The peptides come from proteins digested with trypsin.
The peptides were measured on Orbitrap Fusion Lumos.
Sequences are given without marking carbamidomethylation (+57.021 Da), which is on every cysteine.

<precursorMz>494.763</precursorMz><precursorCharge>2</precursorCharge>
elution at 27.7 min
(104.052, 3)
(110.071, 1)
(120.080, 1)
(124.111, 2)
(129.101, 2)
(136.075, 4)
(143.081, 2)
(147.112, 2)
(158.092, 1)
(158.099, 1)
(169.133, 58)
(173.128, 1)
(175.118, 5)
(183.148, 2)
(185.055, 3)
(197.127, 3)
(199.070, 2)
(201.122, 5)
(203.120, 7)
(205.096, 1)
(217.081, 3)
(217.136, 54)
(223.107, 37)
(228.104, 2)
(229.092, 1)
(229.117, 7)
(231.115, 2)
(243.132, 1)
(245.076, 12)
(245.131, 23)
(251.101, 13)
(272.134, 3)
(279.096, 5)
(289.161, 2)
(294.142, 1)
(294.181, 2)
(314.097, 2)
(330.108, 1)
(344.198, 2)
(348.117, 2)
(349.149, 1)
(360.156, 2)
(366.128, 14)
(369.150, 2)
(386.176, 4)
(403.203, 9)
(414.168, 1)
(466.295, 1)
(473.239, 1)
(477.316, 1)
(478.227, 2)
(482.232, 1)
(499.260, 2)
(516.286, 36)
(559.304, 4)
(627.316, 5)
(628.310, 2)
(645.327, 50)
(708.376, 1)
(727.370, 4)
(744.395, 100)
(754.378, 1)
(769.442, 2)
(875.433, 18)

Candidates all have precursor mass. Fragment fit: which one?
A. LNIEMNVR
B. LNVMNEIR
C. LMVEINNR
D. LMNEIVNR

The answer is LMVEINNR, option C. Compare the matched b and y ions: 2 for A, 2 for B, 10 for C and 5 for D.

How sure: 99%
Annotated peaks: 104.052 is imm(M), 158.092 is y(1)-NH3+, 175.118 is y(1)+, 201.122 is VE-CO internal, 203.120 is MV-CO internal, 217.136 is a(2)+, 229.092 is NN internal, 229.117 is VE internal, 231.115 is MV internal, 243.132 is EI internal, 245.131 is b(2)+, 272.134 is y(2)-NH3+, 289.161 is y(2)+, 344.198 is b(3)+, 360.156 is MVE internal, 386.176 is y(3)-NH3+, 403.203 is y(3)+, 473.239 is b(4)+, 499.260 is y(4)-NH3+, 516.286 is y(4)+, 627.316 is y(5)-H2O+, 645.327 is y(5)+, 727.370 is y(6)-NH3+, 744.395 is y(6)+, 875.433 is y(7)+